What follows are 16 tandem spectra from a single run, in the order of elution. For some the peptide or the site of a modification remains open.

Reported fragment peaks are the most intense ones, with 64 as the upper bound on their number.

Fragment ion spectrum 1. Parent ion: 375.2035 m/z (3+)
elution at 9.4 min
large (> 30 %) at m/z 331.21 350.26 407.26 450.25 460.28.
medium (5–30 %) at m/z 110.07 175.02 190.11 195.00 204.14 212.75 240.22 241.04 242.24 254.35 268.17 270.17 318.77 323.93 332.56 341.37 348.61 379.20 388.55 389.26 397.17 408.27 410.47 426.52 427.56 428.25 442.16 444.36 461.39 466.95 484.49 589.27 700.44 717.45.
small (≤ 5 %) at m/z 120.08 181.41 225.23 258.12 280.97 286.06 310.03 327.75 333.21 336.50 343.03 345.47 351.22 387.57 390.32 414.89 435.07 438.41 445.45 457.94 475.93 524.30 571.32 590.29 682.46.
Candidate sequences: {"RIHQEEK(+27.99)R": 0.90}
Organism: Rattus norvegicus
Assigned peaks: y1 +R at 175.02, y2 +K(+27.99) at 331.21, y3 +E at 460.28, y4 +E at 589.27, y5 +Q at 717.45, b2 +RI at 270.17, b3 +H at 407.26, b3(2+) at 204.14, b4(2+) +Q at 268.17, b5(2+) +E at 332.56, b6(2+) +E at 397.17, y4-H2O at 571.32, y5-H2O(2+) at 350.26, b3-H2O at 389.26, a2 at 242.24, imm(H) at 110.07, b3+i at 408.27, y3+i at 461.39, y4+i at 590.29

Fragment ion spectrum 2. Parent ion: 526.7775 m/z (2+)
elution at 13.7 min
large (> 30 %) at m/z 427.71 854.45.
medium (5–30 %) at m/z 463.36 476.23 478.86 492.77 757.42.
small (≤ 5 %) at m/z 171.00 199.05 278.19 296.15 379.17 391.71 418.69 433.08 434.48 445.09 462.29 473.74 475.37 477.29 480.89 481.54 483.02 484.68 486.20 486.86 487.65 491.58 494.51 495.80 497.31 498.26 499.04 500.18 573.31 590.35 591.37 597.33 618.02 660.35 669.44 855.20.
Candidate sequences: {"TPPPSQGK(+27.99)GR": 0.85, "another sequence or form": 0.15}
Organism: Rattus norvegicus
Assigned peaks: y6 at 660.35, y7 +P at 757.42, y7(2+) at 379.17, y8 +P at 854.45, y8(2+) at 427.71, y9(2+) +P at 476.23, b2 +TP at 199.05, b6-H2O at 590.35, a2 at 171.00

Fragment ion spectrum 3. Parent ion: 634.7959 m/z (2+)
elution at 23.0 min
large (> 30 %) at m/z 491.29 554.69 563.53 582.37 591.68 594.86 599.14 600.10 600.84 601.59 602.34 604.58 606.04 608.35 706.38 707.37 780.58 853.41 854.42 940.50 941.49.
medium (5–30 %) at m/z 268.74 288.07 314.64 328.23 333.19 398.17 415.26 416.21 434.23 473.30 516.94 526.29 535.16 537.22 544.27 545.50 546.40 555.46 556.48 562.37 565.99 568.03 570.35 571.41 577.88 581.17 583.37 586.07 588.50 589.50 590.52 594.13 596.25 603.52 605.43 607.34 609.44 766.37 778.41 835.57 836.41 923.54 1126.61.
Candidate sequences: {"AAGQSFSQ(+0.98)GTTGR": 0.95}
Organism: Rattus norvegicus
Assigned peaks: y3 +TGR at 333.19, y4 +T at 434.23, y5 +G at 491.29, y7 +SQ(+0.98) at 707.37, y8 +F at 854.42, y9 +S at 941.49, y11 +GQ at 1126.61, b4 at 328.23, b5 +S at 415.26, b6 +F at 562.37, b8 +SQ(+0.98) at 778.41, b9 +G at 835.57, y5-H2O at 473.30, y9-H2O at 923.54, b5-NH3 at 398.17, b6-H2O at 544.27, b9+i at 836.41

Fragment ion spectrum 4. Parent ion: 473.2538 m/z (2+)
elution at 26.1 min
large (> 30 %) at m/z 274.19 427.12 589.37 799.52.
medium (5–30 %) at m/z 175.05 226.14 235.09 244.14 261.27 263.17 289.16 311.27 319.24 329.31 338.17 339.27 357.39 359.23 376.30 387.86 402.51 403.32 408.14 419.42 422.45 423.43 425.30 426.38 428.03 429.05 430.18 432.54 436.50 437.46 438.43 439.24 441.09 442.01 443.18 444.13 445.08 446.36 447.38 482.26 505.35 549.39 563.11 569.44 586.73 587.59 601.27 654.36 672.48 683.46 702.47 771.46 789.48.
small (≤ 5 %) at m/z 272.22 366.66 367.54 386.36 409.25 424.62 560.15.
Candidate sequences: {"(+27.99)-KSIDAEVR": 0.50, "K(+27.99)SIDAEVR": 0.35, "another sequence or form": 0.15}
Assigned peaks, taking the likeliest candidate: y1 +R at 175.05, y2 +V at 274.19, y3 +E at 403.32, y5 +DA at 589.37, y6 +I at 702.47, y7 +S at 789.48, b2 +(+27.99)-KS at 244.14, b3 +I at 357.39, b6 +DAE at 672.48, b7 +V at 771.46, b2-H2O at 226.14, b3-H2O at 339.27, b6-H2O at 654.36, a3 at 329.31

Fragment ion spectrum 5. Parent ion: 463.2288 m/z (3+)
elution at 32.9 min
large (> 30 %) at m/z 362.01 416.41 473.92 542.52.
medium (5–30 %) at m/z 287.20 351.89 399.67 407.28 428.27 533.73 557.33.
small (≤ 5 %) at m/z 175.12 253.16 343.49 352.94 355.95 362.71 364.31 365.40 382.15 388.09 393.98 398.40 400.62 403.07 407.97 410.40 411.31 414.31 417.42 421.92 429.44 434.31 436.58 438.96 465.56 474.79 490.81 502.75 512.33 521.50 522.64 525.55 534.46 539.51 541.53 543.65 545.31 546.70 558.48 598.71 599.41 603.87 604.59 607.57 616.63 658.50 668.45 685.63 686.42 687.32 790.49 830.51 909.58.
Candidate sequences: {"(+27.99)-YLHDESGLNRR": 0.85, "another sequence or form": 0.15}
Assigned peaks: y1 +R at 175.12, y6(2+) at 351.89, y7(2+) +E at 416.41, y8(2+) +D at 473.92, y9(2+) +H at 542.52, y9(3+) at 362.01, b4 at 557.33, b5 +E at 686.42, b10(2+) at 607.57, y3-NH3 at 428.27, y4-NH3 at 541.53, b2-H2O at 287.20, a3 at 414.31, y9-H2O(2+) or y9-NH3(2+) at 533.73, y3-NH3+i at 429.44, b5+i at 687.32

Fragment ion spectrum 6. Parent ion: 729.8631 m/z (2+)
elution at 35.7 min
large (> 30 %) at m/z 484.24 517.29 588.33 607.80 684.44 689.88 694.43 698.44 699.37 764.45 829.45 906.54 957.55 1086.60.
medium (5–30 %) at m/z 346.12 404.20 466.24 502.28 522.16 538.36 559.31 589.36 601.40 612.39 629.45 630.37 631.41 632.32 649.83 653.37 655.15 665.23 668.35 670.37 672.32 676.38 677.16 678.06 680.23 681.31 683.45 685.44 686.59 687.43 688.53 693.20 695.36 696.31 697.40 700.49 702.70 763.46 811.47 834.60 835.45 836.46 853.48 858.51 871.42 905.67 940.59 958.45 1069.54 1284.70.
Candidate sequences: {"(+27.99)-SEKEQLQALNDR": 0.80, "S(+27.99)EKEQLQALNDR": 0.10}
Organism: Rattus norvegicus
Assigned peaks, taking the likeliest candidate: y3 +NDR at 404.20, y4 +L at 517.29, y5 +A at 588.33, y7 +LQ at 829.45, y8 +Q at 957.55, y9 +E at 1086.60, y10(2+) +K at 607.80, b4 at 502.28, b5 +Q at 630.37, b7 +LQ at 871.42, b11 at 1284.70, y6-NH3 at 699.37, y7-H2O at 811.47, y9-NH3 at 1069.54, b4-H2O at 484.24, b5-H2O at 612.39, b7-H2O at 853.48, y5+i at 589.36, b5+i at 631.41, y6-NH3+i at 700.49, y8+i at 958.45

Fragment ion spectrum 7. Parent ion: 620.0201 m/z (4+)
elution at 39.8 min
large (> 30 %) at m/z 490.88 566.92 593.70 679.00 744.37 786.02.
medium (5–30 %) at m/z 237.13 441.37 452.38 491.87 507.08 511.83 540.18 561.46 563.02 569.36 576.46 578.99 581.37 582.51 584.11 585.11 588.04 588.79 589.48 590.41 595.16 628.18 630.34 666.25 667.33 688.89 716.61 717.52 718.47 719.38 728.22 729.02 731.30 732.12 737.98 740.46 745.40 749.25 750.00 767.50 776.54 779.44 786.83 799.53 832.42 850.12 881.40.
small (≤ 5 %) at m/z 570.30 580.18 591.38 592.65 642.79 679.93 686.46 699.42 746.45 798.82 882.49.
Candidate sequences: {"(+27.99)-THM(+15.99)HDLKDVTC(+57.02)DVHYENYR": 0.75, "T(+27.99)HM(+15.99)HDLKDVTC(+57.02)DVHYENYR": 0.10, "another sequence or form": 0.15}
Assigned peaks, taking the likeliest candidate: y3 +NYR at 452.38, y4 +E at 581.37, y5 +Y at 744.37, y6 +H at 881.40, y6(2+) at 441.37, y7(2+) +V at 490.88, y10(2+) +TC(+57.02)D at 679.00, y11(2+) +V at 728.22, y12(2+) +D at 786.02, y13(2+) +K at 850.12, y13(3+) at 566.92, y16(3+) +HDL at 688.89, y17(3+) +M(+15.99) at 737.98, b5 at 666.25, b6 +L at 779.44, b9(2+) +KDV at 561.46, b12(2+) +TC(+57.02)D at 749.25, b13(2+) +V at 798.82, b12-H2O(2+) at 740.46, y4+i at 582.51, b5+i at 667.33, y5+i at 745.40, y6+i at 882.49

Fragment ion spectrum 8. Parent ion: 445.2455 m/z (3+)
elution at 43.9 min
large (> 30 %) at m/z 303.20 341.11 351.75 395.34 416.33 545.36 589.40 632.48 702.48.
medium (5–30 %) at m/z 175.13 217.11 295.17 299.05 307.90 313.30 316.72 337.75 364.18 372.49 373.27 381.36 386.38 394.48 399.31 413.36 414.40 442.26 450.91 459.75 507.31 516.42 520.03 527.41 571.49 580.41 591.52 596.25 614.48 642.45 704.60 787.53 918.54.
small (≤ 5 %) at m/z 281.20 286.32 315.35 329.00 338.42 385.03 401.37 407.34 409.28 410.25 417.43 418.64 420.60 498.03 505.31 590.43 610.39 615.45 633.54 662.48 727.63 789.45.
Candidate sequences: {"(+27.99)-RKEFLSELQR": 0.75, "RK(+27.99)EFLSELQR": 0.15}
Organism: Rattus norvegicus
Assigned peaks, taking the likeliest candidate: y1 +R at 175.13, y2 +Q at 303.20, y3 +L at 416.33, y4 +E at 545.36, y5 +S at 632.48, y5(2+) at 316.72, y6(2+) +L at 373.27, b2 +(+27.99)-RK at 313.30, b3 +E at 442.26, b4 +F at 589.40, b5 +L at 702.48, b5(2+) at 351.75, b6 +S at 789.45, b6(2+) at 395.34, b7 +E at 918.54, b7(2+) at 459.75, b8(2+) +L at 516.42, b9(2+) +Q at 580.41, y3-NH3 at 399.31, y5-H2O at 614.48, y6-H2O(2+) at 364.18, b7-H2O(2+) at 450.91, b8-H2O(2+) at 507.31, a3 at 414.40, y3+i at 417.43, b4+i at 590.43, y5-H2O+i at 615.45, y5+i at 633.54

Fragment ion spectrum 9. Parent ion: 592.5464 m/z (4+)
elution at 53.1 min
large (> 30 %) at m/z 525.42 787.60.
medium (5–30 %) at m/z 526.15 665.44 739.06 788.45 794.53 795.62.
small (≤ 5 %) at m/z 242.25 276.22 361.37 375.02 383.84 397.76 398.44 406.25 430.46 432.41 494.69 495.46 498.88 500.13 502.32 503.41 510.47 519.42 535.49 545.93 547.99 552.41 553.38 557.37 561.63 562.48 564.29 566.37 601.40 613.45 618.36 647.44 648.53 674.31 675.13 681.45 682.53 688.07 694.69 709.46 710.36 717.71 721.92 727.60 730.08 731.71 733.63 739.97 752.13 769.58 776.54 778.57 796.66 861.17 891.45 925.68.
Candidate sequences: not identified

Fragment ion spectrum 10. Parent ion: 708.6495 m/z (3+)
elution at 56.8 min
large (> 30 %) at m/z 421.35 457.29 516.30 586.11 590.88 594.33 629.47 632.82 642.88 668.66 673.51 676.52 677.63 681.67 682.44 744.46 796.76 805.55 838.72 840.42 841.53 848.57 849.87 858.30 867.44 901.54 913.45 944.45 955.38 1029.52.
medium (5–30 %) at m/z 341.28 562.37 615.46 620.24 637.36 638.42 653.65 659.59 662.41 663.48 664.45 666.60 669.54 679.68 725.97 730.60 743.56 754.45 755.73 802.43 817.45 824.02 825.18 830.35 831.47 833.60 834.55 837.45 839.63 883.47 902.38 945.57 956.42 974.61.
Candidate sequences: {"(+27.99)-SQDQWDGVGPLPDC(+57.02)AEPPK": 0.30, "another sequence or form": 0.70}
Assigned peaks: y3 +PPK at 341.28, y8 at 913.45, y10(2+) +PL at 562.37, y11(2+) +G at 590.88, b8 at 944.45, y16(2+) or b16-H2O(2+) at 883.47, b8+i at 945.57

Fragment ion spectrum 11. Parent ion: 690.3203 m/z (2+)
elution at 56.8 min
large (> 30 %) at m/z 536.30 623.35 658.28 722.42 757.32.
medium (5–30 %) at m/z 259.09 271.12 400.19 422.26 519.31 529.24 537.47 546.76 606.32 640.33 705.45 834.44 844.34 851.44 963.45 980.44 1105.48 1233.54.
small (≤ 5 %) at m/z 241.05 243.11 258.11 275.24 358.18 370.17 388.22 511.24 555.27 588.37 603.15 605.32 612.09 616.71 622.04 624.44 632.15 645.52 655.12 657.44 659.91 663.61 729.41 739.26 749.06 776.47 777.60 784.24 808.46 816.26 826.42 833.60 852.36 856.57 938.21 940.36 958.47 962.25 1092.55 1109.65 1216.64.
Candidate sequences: {"(+27.99)-ELEEEVSNFQK": 0.90}
Organism: Rattus norvegicus
Assigned peaks: y2 +QK at 275.24, y3 +F at 422.26, y4 +N at 536.30, y5 +S at 623.35, y6 +V at 722.42, y7 +E at 851.44, y8 +E at 980.44, y9 +E at 1109.65, y9(2+) at 555.27, b2 +(+27.99)-EL at 271.12, b3 +E at 400.19, b4 +E at 529.24, b5 +E at 658.28, b6 +V at 757.32, b7 +S at 844.34, b8 +N at 958.47, b9 +F at 1105.48, b10 +Q at 1233.54, y2-NH3 at 258.11, y4-NH3 at 519.31, y5-H2O at 605.32, y5-NH3 at 606.32, y6-NH3 at 705.45, y7-NH3 at 834.44, y8-NH3 at 963.45, b4-H2O at 511.24, b5-H2O at 640.33, b6-H2O at 739.26, b7-H2O at 826.42, b8-H2O at 940.36, a2 at 243.11, a6 at 729.41, y4+i at 537.47, y5+i at 624.44, y7+i at 852.36

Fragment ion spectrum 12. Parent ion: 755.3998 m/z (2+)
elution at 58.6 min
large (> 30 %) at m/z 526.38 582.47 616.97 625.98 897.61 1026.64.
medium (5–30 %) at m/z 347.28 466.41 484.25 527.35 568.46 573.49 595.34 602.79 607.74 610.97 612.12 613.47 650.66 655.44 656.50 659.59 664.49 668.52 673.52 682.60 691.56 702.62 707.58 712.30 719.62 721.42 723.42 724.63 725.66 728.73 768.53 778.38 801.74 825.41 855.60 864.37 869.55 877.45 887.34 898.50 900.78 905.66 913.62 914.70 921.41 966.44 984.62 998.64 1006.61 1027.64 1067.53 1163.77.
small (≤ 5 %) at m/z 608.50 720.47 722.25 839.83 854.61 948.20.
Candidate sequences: {"(+27.99)-RILDEIEEHSIK": 0.70, "another sequence or form": 0.30}
Assigned peaks: y3 +SIK at 347.28, y5 +EH at 613.47, y7 +IE at 855.60, y8 +E at 984.62, b4 at 526.38, b5 +E at 655.44, b6 +I at 768.53, b7 +E at 897.61, b8 +E at 1026.64, b9 +H at 1163.77, b9(2+) at 582.47, b10(2+) +S at 625.98, b11(2+) +I at 682.60, y4-H2O at 466.41, a7 at 869.55, a8 at 998.64, b4+i at 527.35, b5+i at 656.50, b7+i at 898.50, b8+i at 1027.64

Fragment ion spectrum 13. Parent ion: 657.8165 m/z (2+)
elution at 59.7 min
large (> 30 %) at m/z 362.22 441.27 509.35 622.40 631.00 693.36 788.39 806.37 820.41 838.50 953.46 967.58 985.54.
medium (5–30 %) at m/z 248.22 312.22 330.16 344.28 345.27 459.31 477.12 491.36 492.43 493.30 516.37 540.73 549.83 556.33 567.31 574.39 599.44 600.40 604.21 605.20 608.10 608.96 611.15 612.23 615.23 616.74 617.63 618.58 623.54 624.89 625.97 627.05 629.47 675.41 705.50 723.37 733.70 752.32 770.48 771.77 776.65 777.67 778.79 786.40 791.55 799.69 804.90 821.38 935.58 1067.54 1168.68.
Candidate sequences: {"(+27.99)-STLM(+15.99)DTLFNTK": 0.90}
Assigned peaks: y2 +TK at 248.22, y3 +N at 362.22, y4 +F at 509.35, y5 +L at 622.40, y6 +T at 723.37, y7 +D at 838.50, y8 +M(+15.99) at 985.54, y9(2+) +L at 549.83, y10(2+) +T at 600.40, b3 +(+27.99)-STL at 330.16, b4 +M(+15.99) at 477.12, b6 +DT at 693.36, b7 +L at 806.37, b8 +F at 953.46, b9 +N at 1067.54, b10 +T at 1168.68, y3-H2O at 344.28, b3-H2O at 312.22, b4-H2O at 459.31, b7-H2O at 788.39, y5+i at 623.54

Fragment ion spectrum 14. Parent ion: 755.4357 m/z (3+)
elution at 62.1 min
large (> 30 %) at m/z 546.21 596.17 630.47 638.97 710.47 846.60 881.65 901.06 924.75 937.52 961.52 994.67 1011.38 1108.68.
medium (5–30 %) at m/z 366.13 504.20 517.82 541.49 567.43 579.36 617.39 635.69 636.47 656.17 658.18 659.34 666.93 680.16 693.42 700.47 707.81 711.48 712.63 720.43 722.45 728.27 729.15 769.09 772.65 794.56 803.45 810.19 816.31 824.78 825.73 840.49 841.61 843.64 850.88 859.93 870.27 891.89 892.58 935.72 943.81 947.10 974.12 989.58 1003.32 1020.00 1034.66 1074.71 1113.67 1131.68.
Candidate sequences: {"(+27.99)-IKDRLPLAVVGSNTIIEVNGK": 0.75, "another sequence or form": 0.25}
Assigned peaks: y5 at 546.21, y6 +I at 659.34, y7 +I at 772.65, y10 +SNT at 1074.71, y11 +G at 1131.68, b4 at 541.49, b8 at 935.72, b9 +V at 1034.66, b9(2+) at 517.82, b10(2+) +V at 567.43, b11(2+) +G at 596.17, b15(2+) at 803.45, b16(2+) +I at 859.93, b17(2+) +E at 924.75, b18(2+) +V at 974.12, b7-H2O at 846.60, b12-H2O(2+) at 630.47

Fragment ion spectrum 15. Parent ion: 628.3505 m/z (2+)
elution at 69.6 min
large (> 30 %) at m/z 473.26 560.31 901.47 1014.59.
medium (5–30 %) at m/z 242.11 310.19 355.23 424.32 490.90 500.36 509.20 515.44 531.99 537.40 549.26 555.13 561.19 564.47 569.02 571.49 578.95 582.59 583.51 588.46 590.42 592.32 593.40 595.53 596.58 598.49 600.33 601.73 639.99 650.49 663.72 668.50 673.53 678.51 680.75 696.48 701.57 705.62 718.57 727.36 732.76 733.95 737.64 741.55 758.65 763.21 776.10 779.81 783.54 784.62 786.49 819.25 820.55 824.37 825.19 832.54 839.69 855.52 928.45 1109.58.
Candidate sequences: {"GAILS(+27.99)LLSYYK": 0.80, "GAILSLLS(+27.99)YYK": 0.10}
Organism: Rattus norvegicus
Assigned peaks, taking the likeliest candidate: y2 +YK at 310.19, y3 +Y at 473.26, y4 +S at 560.31, y5 +L at 673.53, y6 +L at 786.49, y7 +S(+27.99) at 901.47, y8 +L at 1014.59, y9(2+) +I at 564.47, y10(2+) +A at 600.33, b3 +GAI at 242.11, b4 +L at 355.23, b6 +S(+27.99)L at 583.51, b7 +L at 696.48, b8 +S at 783.54, b10 +YY at 1109.58, b7-H2O at 678.51, a7 at 668.50, y4+i at 561.19, b8+i at 784.62

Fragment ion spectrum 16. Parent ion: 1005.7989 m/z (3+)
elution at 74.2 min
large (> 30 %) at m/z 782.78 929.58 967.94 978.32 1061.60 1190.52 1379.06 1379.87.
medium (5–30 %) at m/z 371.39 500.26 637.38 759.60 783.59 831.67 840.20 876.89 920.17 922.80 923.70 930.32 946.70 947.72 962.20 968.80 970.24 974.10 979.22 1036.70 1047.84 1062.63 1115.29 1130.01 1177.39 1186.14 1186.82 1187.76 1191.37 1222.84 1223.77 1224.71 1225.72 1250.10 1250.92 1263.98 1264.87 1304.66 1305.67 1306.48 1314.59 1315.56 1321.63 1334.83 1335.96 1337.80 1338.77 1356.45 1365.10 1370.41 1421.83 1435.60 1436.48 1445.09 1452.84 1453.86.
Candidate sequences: no confident match

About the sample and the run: Organism of origin: Rattus norvegicus. Sample conditions: material: brain membranes; extract: affinity purified protein complexes, in-gel tryptic digest. Proteins were cut into peptides with trypsin. For these measurements the instrument was LTQ Orbitrap Elite. Low-resolution MS/MS; allow 0.5 m/z on fragment masses.